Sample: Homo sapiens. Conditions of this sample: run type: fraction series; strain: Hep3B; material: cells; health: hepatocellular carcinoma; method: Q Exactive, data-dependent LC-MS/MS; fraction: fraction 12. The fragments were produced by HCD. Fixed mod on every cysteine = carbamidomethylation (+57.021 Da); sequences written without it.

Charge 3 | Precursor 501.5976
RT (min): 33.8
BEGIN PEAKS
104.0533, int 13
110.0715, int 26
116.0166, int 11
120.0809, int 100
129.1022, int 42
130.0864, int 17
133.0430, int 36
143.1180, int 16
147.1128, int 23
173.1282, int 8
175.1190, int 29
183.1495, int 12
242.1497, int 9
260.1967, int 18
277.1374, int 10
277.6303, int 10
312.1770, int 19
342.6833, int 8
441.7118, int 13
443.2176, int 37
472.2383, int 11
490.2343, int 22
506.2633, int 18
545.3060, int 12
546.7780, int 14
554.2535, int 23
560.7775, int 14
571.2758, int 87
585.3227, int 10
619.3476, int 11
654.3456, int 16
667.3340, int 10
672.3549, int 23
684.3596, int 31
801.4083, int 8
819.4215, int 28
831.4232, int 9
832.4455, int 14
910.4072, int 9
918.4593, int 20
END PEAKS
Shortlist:
- KEDVLSFIQMHR, probability 0.99
Mods: none
Backbone bonds with an ion: 8 of 11
Neutral mass: 1501.771 Da
Order not shown by the fragments: K1-V4
Fragment annotation: imm(M) 104.0533 | imm(H) 110.0715 | imm(F) 120.0809 | y1 175.1190 | internal IQ 242.1497 | y4-NH3++ 277.6303 | y2 312.1770 | y5++ 342.6833 | y3 443.2176 | b4 472.2383 | y4-NH3 554.2535 | y4 571.2758 | b5 585.3227 | b6-H2O 654.3456 | y5-NH3 667.3340 | b6 672.3549 | y5 684.3596 | b7-H2O 801.4083 | b7 819.4215 | y6 831.4232 | y7 918.4593